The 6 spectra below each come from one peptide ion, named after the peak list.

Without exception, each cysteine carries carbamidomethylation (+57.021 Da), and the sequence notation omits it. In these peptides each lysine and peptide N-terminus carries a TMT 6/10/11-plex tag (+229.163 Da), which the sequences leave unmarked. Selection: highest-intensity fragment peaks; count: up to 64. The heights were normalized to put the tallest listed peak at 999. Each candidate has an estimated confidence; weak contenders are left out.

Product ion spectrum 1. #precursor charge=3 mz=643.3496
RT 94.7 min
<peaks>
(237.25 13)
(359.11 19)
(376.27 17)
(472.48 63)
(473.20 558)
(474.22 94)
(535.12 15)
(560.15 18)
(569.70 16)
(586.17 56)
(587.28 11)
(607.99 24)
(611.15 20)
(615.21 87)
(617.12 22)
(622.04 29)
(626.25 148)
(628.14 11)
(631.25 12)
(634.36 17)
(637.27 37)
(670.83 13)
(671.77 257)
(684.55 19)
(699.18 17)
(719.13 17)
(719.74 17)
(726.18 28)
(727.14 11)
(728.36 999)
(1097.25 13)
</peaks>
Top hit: EFGYSQQCLLPK
Certainty: firm, 99%
Annotation: 473.20 [y2]; 474.22 [y2 13C]; 586.17 [y3]; 587.28 [y3 13C]; 615.21 [b8 2+]; 637.27 [p-H2O 3+]; 671.77 [b9 2+]; 726.18 [b4]; 727.14 [b4 13C]; 728.36 [b10 2+]

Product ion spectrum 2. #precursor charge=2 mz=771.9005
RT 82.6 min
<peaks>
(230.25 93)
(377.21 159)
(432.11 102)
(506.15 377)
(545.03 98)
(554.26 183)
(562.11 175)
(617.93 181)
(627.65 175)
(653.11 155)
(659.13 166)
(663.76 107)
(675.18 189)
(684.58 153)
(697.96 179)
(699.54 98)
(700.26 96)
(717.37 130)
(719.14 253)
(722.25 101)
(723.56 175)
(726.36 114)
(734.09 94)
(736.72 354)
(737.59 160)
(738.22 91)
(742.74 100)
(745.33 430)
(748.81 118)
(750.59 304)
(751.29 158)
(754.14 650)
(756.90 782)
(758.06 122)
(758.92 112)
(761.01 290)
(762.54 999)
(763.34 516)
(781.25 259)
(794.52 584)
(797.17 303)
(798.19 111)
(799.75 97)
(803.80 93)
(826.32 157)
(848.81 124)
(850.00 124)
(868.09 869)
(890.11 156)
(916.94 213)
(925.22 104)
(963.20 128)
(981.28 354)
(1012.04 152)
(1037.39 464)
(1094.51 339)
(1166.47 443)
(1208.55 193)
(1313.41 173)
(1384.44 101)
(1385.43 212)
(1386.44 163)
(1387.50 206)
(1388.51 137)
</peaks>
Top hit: FEFQSLLNCR
Certainty: firm, 99%
Annotation: 377.21 [b1]; 432.11 [y3-NH3]; 506.15 [b2]; 562.11 [y4]; 653.11 [b3]; 675.18 [y5]; 762.54 [p-H2O 2+]; 781.25 [b4]; 981.28 [b6]; 1037.39 [y8]; 1094.51 [b7]; 1166.47 [y9]; 1208.55 [b8]

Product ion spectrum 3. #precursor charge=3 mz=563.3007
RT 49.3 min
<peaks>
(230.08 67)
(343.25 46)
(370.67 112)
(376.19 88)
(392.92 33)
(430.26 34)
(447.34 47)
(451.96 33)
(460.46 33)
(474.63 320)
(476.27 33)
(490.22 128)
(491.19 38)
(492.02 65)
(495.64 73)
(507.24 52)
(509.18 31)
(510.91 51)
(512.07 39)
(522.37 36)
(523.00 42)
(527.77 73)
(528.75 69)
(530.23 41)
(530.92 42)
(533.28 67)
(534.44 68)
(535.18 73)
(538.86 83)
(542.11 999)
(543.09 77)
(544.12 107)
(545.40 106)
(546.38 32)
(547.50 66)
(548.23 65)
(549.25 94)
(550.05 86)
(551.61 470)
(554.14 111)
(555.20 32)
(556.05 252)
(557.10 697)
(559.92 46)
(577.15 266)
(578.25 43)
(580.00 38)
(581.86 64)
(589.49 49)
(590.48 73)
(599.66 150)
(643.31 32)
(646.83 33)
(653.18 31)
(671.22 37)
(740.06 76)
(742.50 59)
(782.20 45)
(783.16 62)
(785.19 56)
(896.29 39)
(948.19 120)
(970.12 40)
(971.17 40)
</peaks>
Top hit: LCPANYYSNK
Certainty: firm, 99%
Annotation: 370.67 [y4 2+]; 376.19 [y1]; 474.63 [b6 2+]; 490.22 [y2]; 491.19 [y2 13C]; 509.18 [y6 2+]; 556.05 [b7 2+]; 557.10 [p-H2O 3+]; 577.15 [y3]; 578.25 [y3 13C]; 599.66 [b8 2+]; 653.18 [b4-H2O]; 671.22 [b4]; 785.19 [b5]; 948.19 [b6]

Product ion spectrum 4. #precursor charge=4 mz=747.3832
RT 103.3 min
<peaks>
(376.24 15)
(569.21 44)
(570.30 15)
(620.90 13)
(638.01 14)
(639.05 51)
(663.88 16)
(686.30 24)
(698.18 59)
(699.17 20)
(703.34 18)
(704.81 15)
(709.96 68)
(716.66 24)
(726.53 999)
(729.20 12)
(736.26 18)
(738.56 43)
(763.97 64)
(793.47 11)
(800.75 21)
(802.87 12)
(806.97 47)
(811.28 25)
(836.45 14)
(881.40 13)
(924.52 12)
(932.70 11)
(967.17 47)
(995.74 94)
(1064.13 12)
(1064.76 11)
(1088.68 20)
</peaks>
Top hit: GQVITFLDAHCECTAGWLEPLLAR
Certainty: good, 90%
Annotation: 569.21 [y5]; 570.30 [y5 13C]; 698.18 [y6]; 699.17 [y6 13C]; 800.75 [b12 2+]; 811.28 [y7]; 967.17 [b15 2+]; 995.74 [b16 2+]; 1088.68 [b17 2+]

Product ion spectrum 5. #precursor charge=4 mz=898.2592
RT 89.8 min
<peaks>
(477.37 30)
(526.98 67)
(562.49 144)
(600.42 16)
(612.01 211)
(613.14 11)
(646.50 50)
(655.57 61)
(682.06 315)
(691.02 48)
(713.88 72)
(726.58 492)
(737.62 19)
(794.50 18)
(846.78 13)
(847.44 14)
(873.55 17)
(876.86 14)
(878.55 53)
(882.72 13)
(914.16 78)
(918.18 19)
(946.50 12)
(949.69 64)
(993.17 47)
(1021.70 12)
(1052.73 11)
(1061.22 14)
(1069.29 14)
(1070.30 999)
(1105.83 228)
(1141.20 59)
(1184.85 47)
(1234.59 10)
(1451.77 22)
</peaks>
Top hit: LASVPAGGAVAVSAAPGSAAPAAGSAPAAAEEKK
Certainty: good, 90%
Annotation: 477.37 [b9 2+]; 526.98 [b10 2+]; 562.49 [b11 2+]; 612.01 [b12 2+]; 655.57 [b13 2+]; 691.02 [b14 2+]; 713.88 [y19 3+]; 726.58 [b15 2+]; 878.55 [y14 2+]; 914.16 [y15 2+]; 949.69 [y16 2+]; 1070.30 [y19 2+]; 1105.83 [y20 2+]; 1141.20 [y21 2+]; 1451.77 [b15]

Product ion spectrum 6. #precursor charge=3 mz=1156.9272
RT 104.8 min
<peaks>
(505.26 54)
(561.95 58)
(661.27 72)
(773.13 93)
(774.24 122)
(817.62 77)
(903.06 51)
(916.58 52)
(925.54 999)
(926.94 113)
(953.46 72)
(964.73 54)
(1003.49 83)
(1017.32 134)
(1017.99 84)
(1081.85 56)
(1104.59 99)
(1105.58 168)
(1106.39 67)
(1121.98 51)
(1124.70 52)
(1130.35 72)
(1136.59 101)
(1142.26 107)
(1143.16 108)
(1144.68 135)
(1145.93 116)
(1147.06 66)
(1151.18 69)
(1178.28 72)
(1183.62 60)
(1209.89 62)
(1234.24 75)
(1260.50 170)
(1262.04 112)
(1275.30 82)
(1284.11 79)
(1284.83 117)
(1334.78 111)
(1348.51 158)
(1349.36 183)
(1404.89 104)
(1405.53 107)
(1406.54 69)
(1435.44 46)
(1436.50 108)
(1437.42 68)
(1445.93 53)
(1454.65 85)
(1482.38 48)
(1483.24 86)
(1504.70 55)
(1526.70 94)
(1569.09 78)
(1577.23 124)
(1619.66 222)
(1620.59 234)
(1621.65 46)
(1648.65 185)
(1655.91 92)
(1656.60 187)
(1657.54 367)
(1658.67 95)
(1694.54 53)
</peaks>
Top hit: STSGVIQTTGVPFDREEQELYELVVEASR
Certainty: firm, 99%
Annotation: 505.26 [b3]; 661.27 [b5]; 773.13 [y7]; 774.24 [b6]; 925.54 [y15 2+]; 1003.49 [b8]; 1017.32 [b17 2+]; 1104.59 [b9]; 1260.50 [b11]; 1348.51 [b22 2+ or y23 2+]; 1405.53 [b23 2+]; 1435.44 [y12]; 1454.65 [b24 2+ or y25 2+]; 1483.24 [y26 2+]; 1504.70 [b13]; 1526.70 [y27 2+]; 1577.23 [y28 2+]; 1619.66 [b14]; 1620.59 [b14 13C]

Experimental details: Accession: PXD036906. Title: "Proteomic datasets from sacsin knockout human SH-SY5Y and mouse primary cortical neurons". Sample origin: Mus musculus. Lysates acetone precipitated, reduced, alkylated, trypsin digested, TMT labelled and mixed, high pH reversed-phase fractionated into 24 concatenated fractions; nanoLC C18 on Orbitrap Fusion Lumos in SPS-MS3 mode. Proteolytic enzyme: trypsin. Fragmentation | CID. Fragment masses are of low resolution, good to about 0.5 m/z.